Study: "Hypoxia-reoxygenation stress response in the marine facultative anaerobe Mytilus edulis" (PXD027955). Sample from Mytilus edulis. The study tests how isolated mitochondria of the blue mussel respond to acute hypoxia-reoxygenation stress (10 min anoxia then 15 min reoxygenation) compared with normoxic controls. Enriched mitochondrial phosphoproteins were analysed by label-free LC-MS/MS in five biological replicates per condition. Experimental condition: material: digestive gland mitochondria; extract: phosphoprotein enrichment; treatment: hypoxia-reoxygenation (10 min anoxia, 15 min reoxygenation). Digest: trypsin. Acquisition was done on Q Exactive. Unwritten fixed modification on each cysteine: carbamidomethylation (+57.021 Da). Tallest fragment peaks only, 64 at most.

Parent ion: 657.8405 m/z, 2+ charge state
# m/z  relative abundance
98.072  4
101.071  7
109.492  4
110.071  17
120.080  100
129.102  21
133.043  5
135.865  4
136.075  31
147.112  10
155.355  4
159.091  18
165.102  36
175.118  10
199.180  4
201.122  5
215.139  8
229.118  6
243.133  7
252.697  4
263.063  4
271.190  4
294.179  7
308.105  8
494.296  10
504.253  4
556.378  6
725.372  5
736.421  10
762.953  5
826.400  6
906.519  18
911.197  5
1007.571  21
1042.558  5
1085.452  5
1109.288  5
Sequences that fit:
* FCTGILESLFK | confident, 99%
Modified residues: only the fixed ones
Explained intensity: 53%
Backbone bonds with an ion: 6 of 10
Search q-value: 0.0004
Neutral mass: 1313.666 Da
Residues whose order the peaks leave open: F1-C2, G4-I5, L6-E7, S8-L9
Peak annotations: {"120.080": "Imm-F", "129.102": "y(1)-H2O", "133.043": "Imm-C(cam)", "147.112": "y(1)", "201.122": "int(SL)", "215.139": "int(LE-CO)", "243.133": "int(LE)", "294.179": "y(2)", "308.105": "b(2)", "494.296": "y(4)", "736.421": "y(6)", "906.519": "y(8)", "1007.571": "y(9)"}